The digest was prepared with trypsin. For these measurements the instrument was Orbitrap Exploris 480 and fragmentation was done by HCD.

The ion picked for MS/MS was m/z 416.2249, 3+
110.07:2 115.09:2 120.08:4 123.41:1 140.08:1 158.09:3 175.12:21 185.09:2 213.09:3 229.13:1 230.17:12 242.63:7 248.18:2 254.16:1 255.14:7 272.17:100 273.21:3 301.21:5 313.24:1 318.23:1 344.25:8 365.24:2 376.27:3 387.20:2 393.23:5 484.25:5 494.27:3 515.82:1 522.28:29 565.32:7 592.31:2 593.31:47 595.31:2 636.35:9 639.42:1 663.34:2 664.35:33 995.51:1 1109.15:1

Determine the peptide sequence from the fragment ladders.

A neutral mass of 1245.653 Da follows from the precursor at m/z 416.2249 with charge 3+.

y ladder, starting at 19.018 for water plus a proton, read from the C-terminus:
y1 175.12: +156.10 = R
y2 272.17: +97.05 = P
y3 387.20: +115.03 = D
y4 484.25: +97.05 = P
From the last y ion to the whole peptide (MH+): 762.41 = a stretch of undetermined residues

From a start of one proton (1.007), the b ions read from the N-terminal end:
b1 393.23: +392.22 = Y with the terminal +229.16
b2 522.28: +129.05 = E
b3 593.31: +71.03 = A
b4 664.35: +71.04 = A

The complement of y 484.25 lies 99.07 from b 664.35: V

Calculated mass 1245.656 Da; matched peptide (tmt)-YEAAVPDPR.

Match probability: 99%
Fragment assignments:
158.09	y1-NH3
175.12	y1
185.09	PD-CO internal
213.09	PD internal
230.17	tag ion
242.63	y4++
254.16	y2-H2O
255.14	y2-NH3
272.17	y2
365.24	a1
387.20	y3
393.23	b1
484.25	y4
522.28	b2
565.32	a3
593.31	b3
636.35	y6-H2O
664.35	b4